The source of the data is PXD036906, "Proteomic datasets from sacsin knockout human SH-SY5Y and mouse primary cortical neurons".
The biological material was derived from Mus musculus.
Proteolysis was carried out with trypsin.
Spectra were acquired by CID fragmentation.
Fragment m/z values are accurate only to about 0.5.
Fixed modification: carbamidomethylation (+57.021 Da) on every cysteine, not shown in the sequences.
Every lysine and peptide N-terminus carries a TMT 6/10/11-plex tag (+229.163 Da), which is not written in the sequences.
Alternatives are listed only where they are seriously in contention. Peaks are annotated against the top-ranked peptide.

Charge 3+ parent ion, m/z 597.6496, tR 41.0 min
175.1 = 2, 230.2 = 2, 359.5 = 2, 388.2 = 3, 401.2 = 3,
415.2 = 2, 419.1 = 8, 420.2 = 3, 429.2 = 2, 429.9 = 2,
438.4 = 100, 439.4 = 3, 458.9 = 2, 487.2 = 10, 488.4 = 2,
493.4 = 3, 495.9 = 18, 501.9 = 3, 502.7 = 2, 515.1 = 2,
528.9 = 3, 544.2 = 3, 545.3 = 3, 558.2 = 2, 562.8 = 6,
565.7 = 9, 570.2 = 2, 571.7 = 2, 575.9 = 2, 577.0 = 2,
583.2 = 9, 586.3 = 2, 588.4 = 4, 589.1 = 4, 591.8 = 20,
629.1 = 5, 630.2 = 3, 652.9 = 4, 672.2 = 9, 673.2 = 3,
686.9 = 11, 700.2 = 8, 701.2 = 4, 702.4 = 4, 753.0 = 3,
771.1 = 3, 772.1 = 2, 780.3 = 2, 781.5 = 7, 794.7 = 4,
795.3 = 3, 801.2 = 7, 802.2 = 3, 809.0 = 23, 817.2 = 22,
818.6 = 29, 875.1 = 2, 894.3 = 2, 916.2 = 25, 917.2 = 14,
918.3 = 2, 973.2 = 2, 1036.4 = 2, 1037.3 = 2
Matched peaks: y3 +PFR = 419.1; y8 2+ = 438.4; y9 2+ +D = 495.9; y12 2+ +GQE = 652.9; b2 +GT = 388.2; b3 +V = 487.2; b4 +G = 544.2; b5 +Q = 672.2; b6 +E = 801.2; b7 +D = 916.2; b12 2+ = 686.9; b14 2+ +PF = 809.0; y4-NH3 = 558.2; y6-NH3 = 700.2; p-H2O 3+ = 591.8; y3 13C = 420.2; b3 13C = 488.4; b5 13C = 673.2; y6-NH3 13C = 701.2; b6 13C = 802.2; b7 13C = 917.2
Candidate: GTVGQEDSAAARPFR
P(correct): 99%
Close rivals: none
PTMs: only the fixed ones | Formula: C73[13C]4H124N23[15N]O25 | Calculated monoisotopic mass: 1789.9274 Da | Precursor error: -0.2 ppm | Explained intensity: 62% | Cleavages seen: 8 of 14 | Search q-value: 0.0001 | Protein: dCTP pyrophosphatase 1 (Dctpp1, Q9QY93) | Location: 10-24 | Taxon: Mus musculus | Measured neutral mass: 1789.927 Da | Residues the ladder does not order: G1-T2, S8-R12, P13-F14